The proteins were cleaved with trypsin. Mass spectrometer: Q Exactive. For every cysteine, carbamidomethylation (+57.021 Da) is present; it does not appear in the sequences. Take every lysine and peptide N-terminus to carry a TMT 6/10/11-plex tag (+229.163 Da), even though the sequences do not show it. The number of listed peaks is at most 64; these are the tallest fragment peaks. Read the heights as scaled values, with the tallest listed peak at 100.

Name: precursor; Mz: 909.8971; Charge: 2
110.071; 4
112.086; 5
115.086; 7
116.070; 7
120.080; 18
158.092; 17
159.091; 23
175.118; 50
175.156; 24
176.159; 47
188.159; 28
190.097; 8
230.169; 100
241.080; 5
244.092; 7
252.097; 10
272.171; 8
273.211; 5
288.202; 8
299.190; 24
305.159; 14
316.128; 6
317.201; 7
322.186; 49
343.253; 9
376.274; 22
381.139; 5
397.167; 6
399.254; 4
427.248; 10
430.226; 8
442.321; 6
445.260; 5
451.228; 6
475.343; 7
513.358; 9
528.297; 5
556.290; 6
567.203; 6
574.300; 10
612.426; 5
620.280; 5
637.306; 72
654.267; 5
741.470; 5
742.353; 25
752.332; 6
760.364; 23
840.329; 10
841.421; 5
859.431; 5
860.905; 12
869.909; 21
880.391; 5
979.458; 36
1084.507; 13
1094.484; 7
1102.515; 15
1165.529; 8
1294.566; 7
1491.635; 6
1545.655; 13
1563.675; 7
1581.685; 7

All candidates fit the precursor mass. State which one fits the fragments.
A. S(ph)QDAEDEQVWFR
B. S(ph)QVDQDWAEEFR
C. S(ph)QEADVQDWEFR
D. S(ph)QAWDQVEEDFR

C - S(ph)QEADVQDWEFR.

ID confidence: 99%
Fragment matches: 112.086 R-17 immonium, 120.080 F immonium, 158.092 y1-17, 159.091 W immonium, 175.118 y1, 230.169 cleaved tag, 244.092 internal QD, 305.159 y2-17, 316.128 internal WE, 322.186 y2, 397.167 b1, 427.248 b2-98, 451.228 y3, 556.290 b3-98, 620.280 y4-17, 637.306 y4, 654.267 b3, 742.353 b5-98, 752.332 y5, 840.329 b5, 841.421 b6-98, 860.905 precursor-98^2, 880.391 y6, 979.458 y7, 1084.507 b8-98, 1094.484 y8, 1165.529 y9, 1294.566 y10